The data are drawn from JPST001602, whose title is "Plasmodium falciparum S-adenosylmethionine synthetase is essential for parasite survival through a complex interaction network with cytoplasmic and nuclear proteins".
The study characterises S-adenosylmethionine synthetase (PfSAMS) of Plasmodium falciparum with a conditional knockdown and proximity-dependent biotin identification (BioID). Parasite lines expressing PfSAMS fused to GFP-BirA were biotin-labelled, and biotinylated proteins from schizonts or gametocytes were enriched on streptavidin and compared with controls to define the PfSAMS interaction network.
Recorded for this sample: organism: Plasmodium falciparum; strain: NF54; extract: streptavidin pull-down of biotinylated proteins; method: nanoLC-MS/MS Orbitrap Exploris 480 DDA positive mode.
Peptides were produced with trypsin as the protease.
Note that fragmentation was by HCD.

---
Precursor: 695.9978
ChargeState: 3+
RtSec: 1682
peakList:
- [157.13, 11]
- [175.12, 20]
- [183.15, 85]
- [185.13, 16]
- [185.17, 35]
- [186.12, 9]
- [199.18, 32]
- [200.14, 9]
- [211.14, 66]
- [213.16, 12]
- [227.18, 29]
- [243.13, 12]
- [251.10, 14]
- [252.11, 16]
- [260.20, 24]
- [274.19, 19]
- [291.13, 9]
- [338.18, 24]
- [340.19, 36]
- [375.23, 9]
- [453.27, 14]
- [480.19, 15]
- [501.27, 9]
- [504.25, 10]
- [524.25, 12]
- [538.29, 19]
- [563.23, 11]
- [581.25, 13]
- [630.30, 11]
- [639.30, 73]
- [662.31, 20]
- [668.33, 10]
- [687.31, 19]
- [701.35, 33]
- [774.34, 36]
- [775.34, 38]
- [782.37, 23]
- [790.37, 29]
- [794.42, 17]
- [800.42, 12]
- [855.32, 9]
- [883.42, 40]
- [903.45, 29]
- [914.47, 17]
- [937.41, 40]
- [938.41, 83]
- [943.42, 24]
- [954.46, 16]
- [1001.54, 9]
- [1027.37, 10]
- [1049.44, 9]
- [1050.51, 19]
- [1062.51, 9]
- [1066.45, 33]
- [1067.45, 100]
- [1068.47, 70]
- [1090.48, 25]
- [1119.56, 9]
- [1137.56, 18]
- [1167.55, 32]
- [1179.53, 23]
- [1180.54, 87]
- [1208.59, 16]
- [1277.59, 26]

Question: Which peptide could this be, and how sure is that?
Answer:
1. VIEYHADDFLTNEQTYK (secure)

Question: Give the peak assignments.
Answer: 668.33 = y5, 782.37 = y6, 883.42 = y7, 687.31 = y11^2, 937.41 = y15^2, 213.16 = b2, 943.42 = b8, 1090.48 = b9, 185.17 = a2

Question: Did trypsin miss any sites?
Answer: No missed cleavages.